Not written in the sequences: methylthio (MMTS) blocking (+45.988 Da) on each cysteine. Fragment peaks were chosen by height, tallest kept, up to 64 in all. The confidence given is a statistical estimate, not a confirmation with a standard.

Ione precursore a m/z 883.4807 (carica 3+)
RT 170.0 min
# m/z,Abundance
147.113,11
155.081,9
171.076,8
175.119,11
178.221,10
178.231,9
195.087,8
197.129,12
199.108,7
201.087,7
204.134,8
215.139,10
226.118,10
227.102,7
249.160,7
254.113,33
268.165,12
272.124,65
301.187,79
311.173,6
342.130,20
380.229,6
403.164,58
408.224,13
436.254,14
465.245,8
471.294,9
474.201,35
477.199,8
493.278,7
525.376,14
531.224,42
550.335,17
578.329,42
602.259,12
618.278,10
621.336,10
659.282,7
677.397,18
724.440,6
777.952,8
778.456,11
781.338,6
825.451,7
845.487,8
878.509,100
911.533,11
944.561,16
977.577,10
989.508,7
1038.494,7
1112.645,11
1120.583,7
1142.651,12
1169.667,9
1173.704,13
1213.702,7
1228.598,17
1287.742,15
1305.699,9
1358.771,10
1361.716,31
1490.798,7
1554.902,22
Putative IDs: {"[Acetyl]-ASAMAGAGPAPGLPVAGGPVVPGPGVGIPGK": "99%"}
PTMs: acetylation on the N-terminus; Chemical formula: C119H194N32O34S; Calculated mass: 2647.4156 Da; Precursor error: +1.8 ppm; Backbone bonds with an ion: 19 of 30; Species: Mus musculus
Fragment annotation:
- y10, 878.509
- y3, 301.187
- b3, 272.124
- b4, 403.164
- b6, 531.224
- b5, 474.201
- b3-18, 254.113
- y18, 1554.902
- y15, 1287.742
- int. PAPGL, 436.254
- int. PGPGV, 408.224
- y13, 1173.704
- int. PV, 197.129
- b7, 602.259
- int. PGL, 268.165
- y21^2+, 911.533
- y1, 147.113
- y18^2+ M+1, 778.456
- int. AGP, 226.118
- y16, 1358.771
- y11, 977.577
- y5, 471.294
- int. GP, 155.081
- int. PGPGVG, 465.245
- y2, 204.134
- y18^2+, 777.952
- y14-17, 1213.702
- b2, 201.087
- b8, 659.282
- y8, 724.440
- int. GGPV, 311.173

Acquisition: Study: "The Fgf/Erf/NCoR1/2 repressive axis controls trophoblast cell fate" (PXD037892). The analysed material came from Mus musculus. Experimental condition: strain: TSGFP trophoblast stem cell line; material: trophoblast stem cells; genotype: Tbl1x-3xFlag overexpression; treatment: PD0325901; dose: 3 µM; extract: anti-FLAG co-immunoprecipitation of nuclear extract, on-bead digest; method: Orbitrap Fusion Lumos. Enzyme: trypsin. Fragment ions were generated by HCD.